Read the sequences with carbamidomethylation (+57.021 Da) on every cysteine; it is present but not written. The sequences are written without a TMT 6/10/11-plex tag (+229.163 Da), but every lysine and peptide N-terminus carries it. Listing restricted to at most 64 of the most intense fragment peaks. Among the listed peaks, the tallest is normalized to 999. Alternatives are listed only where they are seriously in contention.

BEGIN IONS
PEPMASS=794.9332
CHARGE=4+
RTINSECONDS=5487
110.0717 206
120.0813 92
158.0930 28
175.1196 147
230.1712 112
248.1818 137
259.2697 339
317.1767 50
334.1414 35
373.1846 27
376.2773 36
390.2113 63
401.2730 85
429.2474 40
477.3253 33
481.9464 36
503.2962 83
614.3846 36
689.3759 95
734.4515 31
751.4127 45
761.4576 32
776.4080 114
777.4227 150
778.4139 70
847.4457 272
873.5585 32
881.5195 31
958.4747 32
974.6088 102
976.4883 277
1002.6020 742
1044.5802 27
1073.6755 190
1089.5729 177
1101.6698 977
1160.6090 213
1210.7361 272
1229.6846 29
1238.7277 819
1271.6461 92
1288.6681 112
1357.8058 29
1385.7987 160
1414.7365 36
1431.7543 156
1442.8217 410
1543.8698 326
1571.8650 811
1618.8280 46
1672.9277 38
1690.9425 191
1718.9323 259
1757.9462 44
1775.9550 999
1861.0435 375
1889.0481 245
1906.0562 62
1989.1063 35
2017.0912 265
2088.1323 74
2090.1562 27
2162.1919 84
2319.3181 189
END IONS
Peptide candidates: {"AKGGTEVHFGEFGIQALEASWITNR": "strong"}
Modifications: only the fixed ones; Calculated mass: 3175.6820 Da; Precursor mass error: +6.8 ppm; Bonds covered: 19 of 24; Organism: Bacillus subtilis; Residues whose order the peaks leave open: A1-T5, T23-N24
Fragment matches:
H immonium 110.0717
F immonium 120.0813
y1-NH3 158.0930
y1 175.1196
cleaved tag 230.1712
int FGE 334.1414
y3-NH3 373.1846
y3 390.2113
y4 503.2962
y5 689.3759
y6 776.4080
b18 3+ 777.4227
y7 847.4457
b5 873.5585
y8-H2O 958.4747
a6 974.6088
y8 976.4883
b6 1002.6020
b16 2+ 1044.5802
a7 1073.6755
y9 1089.5729
b7 1101.6698
y10 1160.6090
a8 1210.7361
b8 1238.7277
y11-NH3 1271.6461
y11 1288.6681
a9 1357.8058
b9 1385.7987
b10 1442.8217
a11 1543.8698
b11 1571.8650
a12 1690.9425
b12 1718.9323
b13-H2O 1757.9462
b13 1775.9550
a14 1861.0435
b14 1889.0481
a15 1989.1063
b15 2017.0912
b16 2088.1323

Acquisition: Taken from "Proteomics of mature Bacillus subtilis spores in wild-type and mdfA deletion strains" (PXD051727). Organism(s): Bacillus subtilis PY79. Peptides were produced with trypsin as the protease. Instrument = Orbitrap Fusion.